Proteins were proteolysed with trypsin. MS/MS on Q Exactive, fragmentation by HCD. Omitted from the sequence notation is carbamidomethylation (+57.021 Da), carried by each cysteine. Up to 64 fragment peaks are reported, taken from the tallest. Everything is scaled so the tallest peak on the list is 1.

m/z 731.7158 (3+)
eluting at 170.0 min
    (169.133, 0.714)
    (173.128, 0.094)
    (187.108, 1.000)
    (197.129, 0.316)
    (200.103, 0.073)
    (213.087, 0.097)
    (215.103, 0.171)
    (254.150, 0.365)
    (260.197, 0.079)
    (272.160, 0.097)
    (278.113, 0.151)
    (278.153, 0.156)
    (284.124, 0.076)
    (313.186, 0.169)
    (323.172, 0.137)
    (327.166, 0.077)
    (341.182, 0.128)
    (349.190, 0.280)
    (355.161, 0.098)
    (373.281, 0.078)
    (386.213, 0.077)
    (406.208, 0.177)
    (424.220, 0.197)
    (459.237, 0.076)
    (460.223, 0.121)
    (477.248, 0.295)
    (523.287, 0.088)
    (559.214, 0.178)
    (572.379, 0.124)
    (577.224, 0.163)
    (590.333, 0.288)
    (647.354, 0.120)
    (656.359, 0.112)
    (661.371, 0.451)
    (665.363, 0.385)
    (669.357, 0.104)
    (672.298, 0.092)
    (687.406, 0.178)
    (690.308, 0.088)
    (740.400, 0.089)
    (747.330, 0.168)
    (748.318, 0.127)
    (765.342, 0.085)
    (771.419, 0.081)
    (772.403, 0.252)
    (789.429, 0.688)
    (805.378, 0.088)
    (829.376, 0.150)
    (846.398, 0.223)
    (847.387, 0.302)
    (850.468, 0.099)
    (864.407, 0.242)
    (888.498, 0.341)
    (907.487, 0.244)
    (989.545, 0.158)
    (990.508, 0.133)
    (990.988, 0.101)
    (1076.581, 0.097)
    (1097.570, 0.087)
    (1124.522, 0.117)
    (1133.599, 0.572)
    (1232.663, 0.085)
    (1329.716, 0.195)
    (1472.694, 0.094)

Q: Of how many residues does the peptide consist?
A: Residues: 21.

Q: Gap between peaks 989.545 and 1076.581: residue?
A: Difference 87.036, in line with serine (S) (residue mass 87.032).

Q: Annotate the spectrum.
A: y2+ at 278.153 | y3+ at 349.190 | y4+ at 477.248 | y5+ at 590.333 | y6+ at 661.371 | y7+ at 789.429 | y8+ at 888.498 | y9+ at 989.545 | y10+ at 1076.581 | y11+ at 1133.599 | y12+ at 1232.663 | y13+ at 1329.716 | y13++ at 665.363 | b7+ at 765.342 | b8+ at 864.407 | y4-H2O+ at 459.237 | y4-NH3+ at 460.223 | y7-NH3+ at 772.403 | y13-H2O++ at 656.359 | b2-H2O+ at 213.087 | b5-H2O+ at 577.224 | b6-H2O+ at 690.308 | b7-H2O+ at 747.330 | b7-NH3+ at 748.318 | b8-H2O+ at 846.398 | b8-NH3+ at 847.387 | VP-CO internal at 169.133 | VP internal at 197.129 | QA internal at 200.103 | GVP internal at 254.150 | YN internal at 278.113 | QAI internal at 313.186 | PVGS internal at 341.182

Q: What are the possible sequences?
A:
1. ETYNSLGVPVGSTVQAIQAMK - confident
Apparently also in the isolation window: DVSALVHTADDYGYDAQLLK, 3+, precursor 732.03. Ions: b2+ at 215.103 | y2+ at 260.197 | y3+ at 373.281 | y5+ at 572.379 | y6+ at 687.406 | y7+ at 850.468 | y8+ at 907.487 | b11+ at 1124.522 | y13+ at 1472.694